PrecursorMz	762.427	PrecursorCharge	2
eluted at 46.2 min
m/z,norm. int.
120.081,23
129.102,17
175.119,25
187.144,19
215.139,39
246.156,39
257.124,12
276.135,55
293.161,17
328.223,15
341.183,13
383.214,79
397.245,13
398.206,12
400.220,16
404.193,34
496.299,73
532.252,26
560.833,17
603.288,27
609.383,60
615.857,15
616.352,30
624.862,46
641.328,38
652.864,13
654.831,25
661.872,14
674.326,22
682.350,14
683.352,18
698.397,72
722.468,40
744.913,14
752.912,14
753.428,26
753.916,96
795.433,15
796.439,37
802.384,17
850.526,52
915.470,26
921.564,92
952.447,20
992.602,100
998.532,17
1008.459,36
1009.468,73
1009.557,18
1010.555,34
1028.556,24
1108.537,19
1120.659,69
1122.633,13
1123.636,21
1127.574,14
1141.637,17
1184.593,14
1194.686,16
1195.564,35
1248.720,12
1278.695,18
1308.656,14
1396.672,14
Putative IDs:
  GAFQQAAQILLHAR (99%)
Mods: none; Monoisotopic mass: 1522.8368 Da; Bond coverage: 12 of 13; Precursor neutral mass: 1522.839 Da; Residues whose order the peaks leave open: G1-A2
Matched peaks:
y9+	992.602
p-NH3++	753.916
y8+	921.564
y3+	383.214
y4+	496.299
y12++	698.397
y10+	1120.659
y5+	609.383
b3+	276.135
y7+	850.526
y11++	624.862
y6+	722.468
y2+	246.156
b4+	404.193
y11-NH3++	616.352
b6+	603.288
b5+	532.252
p-H2O++	753.428
b9+	915.470
y1+	175.119
b10+	1028.556
Imm-F	120.081
b7+	674.326
b11-H2O+	1123.636
b12+	1278.695
b8+	802.384
b11+	1141.637
y10++	560.833
int. QQ	257.124
y11+	1248.720

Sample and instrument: Peptide fragmentation: HCD. The sample consists of synthetic peptides.